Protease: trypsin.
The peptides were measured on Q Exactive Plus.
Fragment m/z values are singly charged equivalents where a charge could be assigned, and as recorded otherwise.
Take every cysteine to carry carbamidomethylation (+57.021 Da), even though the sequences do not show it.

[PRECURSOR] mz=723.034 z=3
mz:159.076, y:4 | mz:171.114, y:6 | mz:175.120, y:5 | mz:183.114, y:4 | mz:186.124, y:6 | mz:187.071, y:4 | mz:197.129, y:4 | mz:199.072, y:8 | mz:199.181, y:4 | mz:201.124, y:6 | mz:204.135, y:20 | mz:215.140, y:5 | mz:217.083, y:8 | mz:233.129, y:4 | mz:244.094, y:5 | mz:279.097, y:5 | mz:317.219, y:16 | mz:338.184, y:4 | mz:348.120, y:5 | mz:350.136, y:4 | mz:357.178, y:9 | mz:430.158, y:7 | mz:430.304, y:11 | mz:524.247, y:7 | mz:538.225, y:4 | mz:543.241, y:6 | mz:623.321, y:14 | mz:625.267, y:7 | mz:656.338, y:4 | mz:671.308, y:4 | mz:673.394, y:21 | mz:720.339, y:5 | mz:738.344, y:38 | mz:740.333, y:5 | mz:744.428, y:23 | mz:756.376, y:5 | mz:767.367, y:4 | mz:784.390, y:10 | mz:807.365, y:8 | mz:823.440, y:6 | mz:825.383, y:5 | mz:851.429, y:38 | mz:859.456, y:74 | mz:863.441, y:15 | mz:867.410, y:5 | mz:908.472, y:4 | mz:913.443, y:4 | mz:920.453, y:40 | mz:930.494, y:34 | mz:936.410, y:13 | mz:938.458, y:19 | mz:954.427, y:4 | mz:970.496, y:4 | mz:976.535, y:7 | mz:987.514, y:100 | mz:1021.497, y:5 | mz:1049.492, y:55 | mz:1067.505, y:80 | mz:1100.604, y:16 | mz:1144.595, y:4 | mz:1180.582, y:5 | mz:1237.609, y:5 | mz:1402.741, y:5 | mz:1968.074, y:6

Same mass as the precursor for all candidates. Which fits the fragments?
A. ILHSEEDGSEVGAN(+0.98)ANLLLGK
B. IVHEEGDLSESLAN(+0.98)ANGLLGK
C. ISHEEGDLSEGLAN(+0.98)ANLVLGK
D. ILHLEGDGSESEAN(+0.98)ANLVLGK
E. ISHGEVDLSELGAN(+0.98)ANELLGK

The answer is E, ISHGEVDLSELGAN(+0.98)ANELLGK.

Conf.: confident
Fragment matches:
m/z 159.076: int GE-CO
m/z 171.114: int LG
m/z 183.114: b(2)-H2O
m/z 186.124: y(2)-H2O
m/z 187.071: int GE
m/z 199.072: int SE-H2O
m/z 201.124: b(2)
m/z 204.135: y(2)
m/z 217.083: int SE
m/z 244.094: int NE
m/z 317.219: y(3)
m/z 338.184: b(3)
m/z 357.178: int NEL
m/z 430.158: int N(+0.98)ANE
m/z 430.304: y(4)
m/z 524.247: b(5)
m/z 623.321: b(6)
m/z 673.394: y(6)
m/z 720.339: b(7)-H2O
m/z 738.344: b(7)
m/z 744.428: y(7)
m/z 851.429: b(8)
m/z 859.456: y(8)
m/z 920.453: b(9)-H2O
m/z 930.494: y(9)
m/z 938.458: b(9)
m/z 970.496: y(10)-NH3
m/z 987.514: y(10)
m/z 1049.492: b(10)-H2O
m/z 1067.505: b(10)
m/z 1100.604: y(11)
m/z 1180.582: b(11)
m/z 1237.609: b(12)